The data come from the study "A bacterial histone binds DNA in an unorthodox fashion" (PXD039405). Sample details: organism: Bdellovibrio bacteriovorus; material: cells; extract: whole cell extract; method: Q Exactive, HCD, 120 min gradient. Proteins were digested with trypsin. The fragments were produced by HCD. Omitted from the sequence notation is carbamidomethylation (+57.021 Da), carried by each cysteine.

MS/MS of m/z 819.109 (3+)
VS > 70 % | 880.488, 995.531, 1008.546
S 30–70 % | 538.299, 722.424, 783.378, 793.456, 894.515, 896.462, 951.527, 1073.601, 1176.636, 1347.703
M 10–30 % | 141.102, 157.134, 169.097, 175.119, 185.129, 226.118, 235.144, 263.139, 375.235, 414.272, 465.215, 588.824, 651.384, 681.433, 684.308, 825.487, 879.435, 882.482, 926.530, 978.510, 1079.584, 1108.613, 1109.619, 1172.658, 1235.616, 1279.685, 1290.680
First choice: NLGHFDVLVIGGGPAGASAAIYTVR 0.99
Chemical formula: C111H175N31O32; Theoretical neutral mass: 2454.3019 Da; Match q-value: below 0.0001; Protein match: Alkyl hydroperoxide reductase subunit F (B9G79_06680, A0A1Z3N739); Residues: 214-238; Organism: Bdellovibrio bacteriovorus; Measured neutral mass: 2454.305 Da; Order not fixed by the main ion series: N1-D6, T23-V24
Assignments: 175.119 y(1), 375.235 y(3), 538.299 y(4), 651.384 y(5), 722.424 y(6), 793.456 y(7), 880.488 y(8), 951.527 y(9), 1008.546 y(10), 1079.584 y(11), 1176.636 y(12), 588.824 y(12)^2+, 1290.680 y(14), 1347.703 y(15), 684.308 b(6), 783.378 b(7), 896.462 b(8), 995.531 b(9), 1108.613 b(10), 1279.685 b(13), 879.435 b(8)-NH3, 978.510 b(9)-NH3, 141.102 internal PA-CO, 157.134 internal AI-CO, 169.097 internal PA, 185.129 internal AI, 226.118 internal GPA, 1109.619 b(10) M+1
Another precursor seems to contribute: YVMAVFTGSPGIGPLK, charge 2, m/z 818.94; its peaks: 263.139 b(2), 414.272 y(4), 465.215 b(4), 681.433 y(7), 825.487 y(9), 926.530 y(10), 1073.601 y(11)